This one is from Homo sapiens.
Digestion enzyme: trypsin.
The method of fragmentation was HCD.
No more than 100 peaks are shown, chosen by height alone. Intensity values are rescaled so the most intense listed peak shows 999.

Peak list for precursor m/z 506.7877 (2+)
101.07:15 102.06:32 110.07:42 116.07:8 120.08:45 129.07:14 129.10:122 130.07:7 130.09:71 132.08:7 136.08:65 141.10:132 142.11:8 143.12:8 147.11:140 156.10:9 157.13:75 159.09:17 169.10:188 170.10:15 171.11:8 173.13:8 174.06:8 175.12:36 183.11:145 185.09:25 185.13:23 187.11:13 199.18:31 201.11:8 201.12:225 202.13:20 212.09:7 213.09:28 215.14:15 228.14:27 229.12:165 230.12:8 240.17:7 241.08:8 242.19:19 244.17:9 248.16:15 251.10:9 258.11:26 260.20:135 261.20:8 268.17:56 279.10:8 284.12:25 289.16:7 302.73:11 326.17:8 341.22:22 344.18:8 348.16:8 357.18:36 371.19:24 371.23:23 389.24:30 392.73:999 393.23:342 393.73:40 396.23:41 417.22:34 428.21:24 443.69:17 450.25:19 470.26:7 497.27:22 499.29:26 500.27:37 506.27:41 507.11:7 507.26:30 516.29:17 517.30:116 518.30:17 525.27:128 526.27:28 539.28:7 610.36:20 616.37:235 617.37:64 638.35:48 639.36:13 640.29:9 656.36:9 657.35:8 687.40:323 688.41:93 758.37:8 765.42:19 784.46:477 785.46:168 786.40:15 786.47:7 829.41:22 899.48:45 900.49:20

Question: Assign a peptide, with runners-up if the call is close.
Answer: LDPAVQQ(deam)LK (95%)

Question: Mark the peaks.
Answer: 392.73 (y7++) | 784.46 (y7+) | 393.23 (y7++ isotope) | 687.40 (y6+) | 616.37 (y5+) | 201.12 (a2+) | 169.10 (int PA) | 785.46 (y7+ isotope) | 229.12 (b2+) | 147.11 (y1+) | 260.20 (y2+) | 141.10 (int PA-CO) | 525.27 (int PAVQQ(deam)) | 129.10 (y1-H2O+) | 517.30 (y4+) | 688.41 (y6+ isotope) | 130.09 (y1-NH3+) | 617.37 (y5+ isotope) | 268.17 (int PAV) | 638.35 (int PAVQQ(deam)L) | 899.48 (y8+) | 396.23 (int PAVQ) | 393.73 (y7++ 2nd isotope) | 500.27 (y4-NH3+) | 357.18 (int VQQ(deam)) | 389.24 (y3+) | 526.27 (int PAVQQ(deam) isotope) | 213.09 (int DP) | 228.14 (int VQ) | 258.11 (int QQ(deam)) | 499.29 (y4-H2O+) | 284.12 (int DPA) | 185.09 (int DP-CO) | 371.19 (int QQ(deam)L) | 428.21 (int AVQQ(deam)) | 371.23 (y3-H2O+) | 202.13 (a2+ isotope) | 900.49 (y8+ isotope) | 242.19 (y2-H2O+) | 450.25 (y8++) | 518.30 (y4+ isotope) | 101.07 (immonium Q) | 170.10 (int PA isotope) | 639.36 (int PAVQQ(deam)L isotope) | 230.12 (b2+ isotope) | 261.20 (y2+ isotope) | 142.11 (int PA-CO isotope) | 143.12 (int AV-CO) | 326.17 (b3+) | 171.11 (int AV) | 786.47 (y7+ 2nd isotope) | 470.26 (int VQQ(deam)L)

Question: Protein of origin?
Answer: Keratin, type II cytoskeletal 80 (KRT80, Q6KB66), residues 72 to 80.